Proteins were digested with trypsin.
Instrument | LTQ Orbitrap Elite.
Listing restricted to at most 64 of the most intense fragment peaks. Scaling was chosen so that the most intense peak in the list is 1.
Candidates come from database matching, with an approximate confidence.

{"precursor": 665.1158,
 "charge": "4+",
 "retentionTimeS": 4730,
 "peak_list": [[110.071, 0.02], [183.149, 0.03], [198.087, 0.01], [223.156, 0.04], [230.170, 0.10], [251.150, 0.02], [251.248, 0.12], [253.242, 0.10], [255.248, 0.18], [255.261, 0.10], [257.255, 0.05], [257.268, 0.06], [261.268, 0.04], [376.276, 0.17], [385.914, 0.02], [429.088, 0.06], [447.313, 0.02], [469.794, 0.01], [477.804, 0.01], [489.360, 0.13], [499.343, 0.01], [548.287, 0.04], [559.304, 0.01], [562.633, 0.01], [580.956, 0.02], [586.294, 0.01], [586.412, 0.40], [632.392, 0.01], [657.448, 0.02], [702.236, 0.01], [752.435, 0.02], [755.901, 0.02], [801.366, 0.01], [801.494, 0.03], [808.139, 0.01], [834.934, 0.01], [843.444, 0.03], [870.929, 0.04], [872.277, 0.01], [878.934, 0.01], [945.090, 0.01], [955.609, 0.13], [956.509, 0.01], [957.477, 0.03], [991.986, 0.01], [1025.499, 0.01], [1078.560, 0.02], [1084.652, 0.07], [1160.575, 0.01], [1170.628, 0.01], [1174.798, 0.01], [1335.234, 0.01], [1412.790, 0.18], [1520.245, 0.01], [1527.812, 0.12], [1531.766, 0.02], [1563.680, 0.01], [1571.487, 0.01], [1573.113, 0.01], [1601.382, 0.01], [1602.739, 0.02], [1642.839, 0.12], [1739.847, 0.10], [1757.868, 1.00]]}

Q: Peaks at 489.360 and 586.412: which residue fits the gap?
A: The match is proline (P): gap 97.052, residue mass 97.053.

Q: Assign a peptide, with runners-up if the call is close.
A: [+229.1629]-RK[+229.1629]PDEVNDDDDVGSAPLK[+229.1629]
Estimated probability: 99%

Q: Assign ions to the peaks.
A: 376.276: y1+ | 489.360: y2+ | 586.412: y3+ | 657.448: y4+ | 955.609: b4+ | 1084.652: b5+ | 1412.790: b8+ | 1527.812: b9+ | 1642.839: b10+ | 548.287: b10+++ | 1757.868: b11+ | 957.477: b13++ | 469.794: b4-NH3++ | 755.901: b9-NH3++ | 1739.847: b11-H2O+ | 870.929: b11-NH3++ | 991.986: b14-H2O++ | 230.170: intact tag

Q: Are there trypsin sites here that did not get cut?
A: 1, located after R1.

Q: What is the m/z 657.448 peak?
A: For m/z 657.448, the assignment is y4+: the last 4 residues (APLK), charge 1+.

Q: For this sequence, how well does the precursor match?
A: Calculated m/z 665.1142 implies an error of +2.4 ppm.

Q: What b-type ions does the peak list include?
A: b4, b5, b8, b9, b10, b11 and b13.